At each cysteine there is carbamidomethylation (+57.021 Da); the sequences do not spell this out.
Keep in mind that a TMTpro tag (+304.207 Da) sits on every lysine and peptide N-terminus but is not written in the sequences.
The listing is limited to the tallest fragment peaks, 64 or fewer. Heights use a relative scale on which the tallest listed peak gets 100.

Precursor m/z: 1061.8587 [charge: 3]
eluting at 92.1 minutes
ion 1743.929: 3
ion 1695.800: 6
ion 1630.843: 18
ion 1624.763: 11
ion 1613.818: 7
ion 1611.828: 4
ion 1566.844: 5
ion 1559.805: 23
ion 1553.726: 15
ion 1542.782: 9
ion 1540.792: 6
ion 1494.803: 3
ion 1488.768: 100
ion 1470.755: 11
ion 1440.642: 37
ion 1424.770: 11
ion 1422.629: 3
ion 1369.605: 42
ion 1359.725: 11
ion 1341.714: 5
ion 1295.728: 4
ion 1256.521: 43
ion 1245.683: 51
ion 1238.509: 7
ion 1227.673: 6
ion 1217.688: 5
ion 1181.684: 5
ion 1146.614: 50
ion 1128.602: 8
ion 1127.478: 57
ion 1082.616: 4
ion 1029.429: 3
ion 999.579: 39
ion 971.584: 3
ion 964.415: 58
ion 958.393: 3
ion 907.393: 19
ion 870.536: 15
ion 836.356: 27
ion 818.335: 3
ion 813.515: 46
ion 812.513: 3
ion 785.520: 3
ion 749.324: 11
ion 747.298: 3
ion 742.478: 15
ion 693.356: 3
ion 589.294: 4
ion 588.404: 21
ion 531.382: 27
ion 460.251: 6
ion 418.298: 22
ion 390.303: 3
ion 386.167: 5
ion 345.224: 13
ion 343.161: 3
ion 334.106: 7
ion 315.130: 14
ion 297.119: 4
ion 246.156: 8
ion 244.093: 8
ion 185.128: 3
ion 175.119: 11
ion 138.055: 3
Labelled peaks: y1 +R at 175.119; y2 +A at 246.156; y3 +V at 345.224; y4 +D at 460.251; y5 +E at 589.294; y6 +C at 749.324; y7 +S at 836.356; y8 +A at 907.393; y9 +G at 964.415; y10 +Y at 1127.478; y11 +E at 1256.521; y12 +L at 1369.605; y13 +A at 1440.642; y14 +L at 1553.726; y15 +A at 1624.763; y16 +A at 1695.800; b1 +I at 418.298; b2 +L at 531.382; b3 +G at 588.404; b5 +PG at 742.478; b6 +A at 813.515; b7 +G at 870.536; b8 +E at 999.579; b9 +M(+15.99) at 1146.614; b10 +V at 1245.683; b11 +N at 1359.725; b12 +E at 1488.768; b13 +A at 1559.805; b14 +A at 1630.843; b15 +L at 1743.929; y11-H2O at 1238.509; y13-H2O at 1422.629; b9-CH4SO at 1082.616; b9-H2O at 1128.602; b10-CH4SO at 1181.684; b10-H2O at 1227.673; b11-CH4SO at 1295.728; b11-H2O at 1341.714; b12-CH4SO at 1424.770; b12-H2O at 1470.755; b13-NH3 at 1542.782; b14-CH4SO at 1566.844; b14-NH3 at 1613.818; a1 at 390.303; a6 at 785.520; a8 at 971.584; a10 at 1217.688; internal-AL at 185.128; internal-NE at 244.093; internal-NEA-H2O at 297.119; internal-NEA at 315.130; internal-GEM(+15.99) at 334.106; internal-VNE at 343.161; internal-NEAA at 386.167
Proposed peptides: {"ILGPGAGEM(+15.99)VNEAALALEYGASCEDVAR": 0.99}
Modified residues: oxidation on M9

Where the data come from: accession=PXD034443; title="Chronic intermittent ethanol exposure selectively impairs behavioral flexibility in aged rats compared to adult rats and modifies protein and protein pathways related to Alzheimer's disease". In terms of species, the sample is from Rattus norvegicus. Sample conditions: material: hippocampus; time: young adult (8 weeks old at start); tmt mix: ethanol gavage and water gavage rats; fraction: 19. Protein digestion was performed with trypsin. Acquisition instrument: Q Exactive HF.